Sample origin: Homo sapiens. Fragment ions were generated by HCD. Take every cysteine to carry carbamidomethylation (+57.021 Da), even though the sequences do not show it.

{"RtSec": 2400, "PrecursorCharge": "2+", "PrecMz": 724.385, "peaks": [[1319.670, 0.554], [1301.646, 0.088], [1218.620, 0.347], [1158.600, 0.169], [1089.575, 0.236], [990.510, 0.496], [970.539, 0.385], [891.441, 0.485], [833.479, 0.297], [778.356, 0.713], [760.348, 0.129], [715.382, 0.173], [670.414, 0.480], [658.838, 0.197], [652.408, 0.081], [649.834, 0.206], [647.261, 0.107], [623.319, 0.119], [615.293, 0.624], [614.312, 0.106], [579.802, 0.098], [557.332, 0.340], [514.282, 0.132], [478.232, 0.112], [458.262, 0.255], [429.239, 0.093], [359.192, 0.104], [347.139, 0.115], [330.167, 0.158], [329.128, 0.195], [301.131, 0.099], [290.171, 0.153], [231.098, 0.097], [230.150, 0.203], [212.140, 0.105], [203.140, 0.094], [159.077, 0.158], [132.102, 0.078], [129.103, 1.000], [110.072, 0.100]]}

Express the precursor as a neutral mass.
1446.755 Da, i.e. (m/z − 1.00728) × 2.

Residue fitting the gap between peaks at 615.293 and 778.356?
Between the peaks lies a gap of 163.063, matching tyrosine (Y), for which the residue mass is 163.063.

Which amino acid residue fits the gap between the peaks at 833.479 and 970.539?
A residue mass of 137.059, that of histidine (H), matches the observed gap of 137.060.

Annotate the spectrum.
| m/z | ion |
|---|---|
| 132.102 | y1 |
| 203.140 | y2 |
| 290.171 | y3 |
| 478.232 | y5 |
| 615.293 | y6 |
| 778.356 | y7 |
| 891.441 | y8 |
| 990.510 | y9 |
| 1089.575 | y10 |
| 1218.620 | y11 |
| 1319.670 | y12 |
| 230.150 | b2 |
| 359.192 | b3 |
| 458.262 | b4 |
| 557.332 | b5 |
| 670.414 | b6 |
| 833.479 | b7 |
| 970.539 | b8 |
| 514.282 | b9²⁺ |
| 1158.600 | b10 |
| 579.802 | b10²⁺ |
| 623.319 | b11²⁺ |
| 658.838 | b12²⁺ |
| 760.348 | y7-H2O |
| 1301.646 | y12-H2O |
| 212.140 | b2-H2O |
| 652.408 | b6-H2O |
| 614.312 | b11-H2O²⁺ |
| 649.834 | b12-H2O²⁺ |
| 715.382 | prec-H2O²⁺ |
| 159.077 | internal SA |
| 231.098 | internal TE |
| 301.131 | internal YH |
| 330.167 | internal TEV |
| 347.139 | internal GMSA |
| 429.239 | internal TEVV |
| 110.072 | immonium H |

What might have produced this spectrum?
KTEVVIYHGMSAL - secure